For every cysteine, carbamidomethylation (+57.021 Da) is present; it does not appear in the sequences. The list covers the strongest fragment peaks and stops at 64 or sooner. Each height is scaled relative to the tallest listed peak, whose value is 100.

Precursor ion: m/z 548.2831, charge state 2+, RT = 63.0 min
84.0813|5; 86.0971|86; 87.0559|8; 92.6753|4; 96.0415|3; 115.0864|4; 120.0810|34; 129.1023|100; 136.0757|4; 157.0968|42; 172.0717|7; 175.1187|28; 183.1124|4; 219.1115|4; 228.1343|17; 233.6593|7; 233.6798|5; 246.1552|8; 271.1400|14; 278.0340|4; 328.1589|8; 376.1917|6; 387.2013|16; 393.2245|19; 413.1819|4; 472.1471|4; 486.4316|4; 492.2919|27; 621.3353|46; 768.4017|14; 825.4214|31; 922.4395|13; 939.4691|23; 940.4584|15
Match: [Carbamyl]-LNGFEVFAR
Posterior probability: 99%
Modifications: carbamylation on the N-terminus | Formula: C50H74N14O14 | Calculated mass: 1094.5509 Da | Matched intensity: 83% | From protein: Integrin alpha-V (ITGAV, P06756) | Protein's organism: Homo sapiens
Peak annotations: 129.1023 = a1, 86.0971 = imm(L/I), 621.3353 = y5, 157.0968 = b1, 120.0810 = imm(F), 825.4214 = y7, 175.1187 = y1, 492.2919 = y4, 939.4691 = y8, 393.2245 = y3, 768.4017 = y6, 271.1400 = b2, 922.4395 = y8-NH3, 246.1552 = y2, 328.1589 = b3, 87.0559 = imm(N), 172.0717 = NG internal, 219.1115 = FA internal

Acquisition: Sample: Homo sapiens. The sample: material: lung tissue; clinical group: lung squamous cell carcinoma tumor; method: label-free LC-MS/MS, Q Exactive, basic reversed-phase fractionation; fraction: bRPLC fraction 03. Proteins were cut into peptides with trypsin. Fragmentation used: HCD.